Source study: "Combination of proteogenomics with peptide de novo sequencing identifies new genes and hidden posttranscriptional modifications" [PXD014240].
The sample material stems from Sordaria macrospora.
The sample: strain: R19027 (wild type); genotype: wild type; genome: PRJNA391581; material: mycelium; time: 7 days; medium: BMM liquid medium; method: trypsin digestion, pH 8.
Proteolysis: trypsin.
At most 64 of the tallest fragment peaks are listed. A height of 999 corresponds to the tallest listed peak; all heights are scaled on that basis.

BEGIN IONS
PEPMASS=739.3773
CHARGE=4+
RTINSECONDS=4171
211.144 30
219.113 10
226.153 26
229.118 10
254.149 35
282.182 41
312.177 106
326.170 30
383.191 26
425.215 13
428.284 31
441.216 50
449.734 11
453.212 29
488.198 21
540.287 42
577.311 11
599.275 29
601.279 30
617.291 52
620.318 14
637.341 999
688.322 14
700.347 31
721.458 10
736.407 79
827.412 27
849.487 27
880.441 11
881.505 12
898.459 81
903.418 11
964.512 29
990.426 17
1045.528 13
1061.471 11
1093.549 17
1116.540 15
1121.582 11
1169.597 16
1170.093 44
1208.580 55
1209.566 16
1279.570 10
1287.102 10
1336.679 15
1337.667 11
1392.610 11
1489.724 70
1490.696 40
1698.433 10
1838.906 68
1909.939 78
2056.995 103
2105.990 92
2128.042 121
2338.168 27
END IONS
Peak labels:
ion	m/z
int PL	211.144
int AF	219.113
a3+	226.153
int VE	229.118
b3+	254.149
y2+	312.177
int PVE	326.170
b4+	383.191
y3+	441.216
int KDED	488.198
y4+	540.287
b6-H2O+	599.275
b6+	617.291
y5-NH3+	620.318
y5+	637.341
y6+	736.407
b8+	827.412
y7+	849.487
b9-H2O+	880.441
b9+	898.459
y8+	964.512
b10+	1045.528
y9+	1093.549
y21++	1169.597
y10+	1208.580
y11+	1336.679
y16+	1838.906
y17+	1909.939
y18+	2056.995
b20+	2105.990
y19+	2128.042
y21+	2338.168
Suggested sequence: GPVESFPLAFASSQTVKDEDIVPVEHR [0.99]
Modified residues: none; Elemental formula: C132H204N34O43; Mass error: -0.7 ppm; Share of listed intensity explained: 82%; Bonds covered: 17 of 26; From protein: 7alpha-cephem-methoxylase P8 chain (SMACR_02342, A0A8S8ZXA4); Position in protein: 192-218; Protein's organism: Sordaria macrospora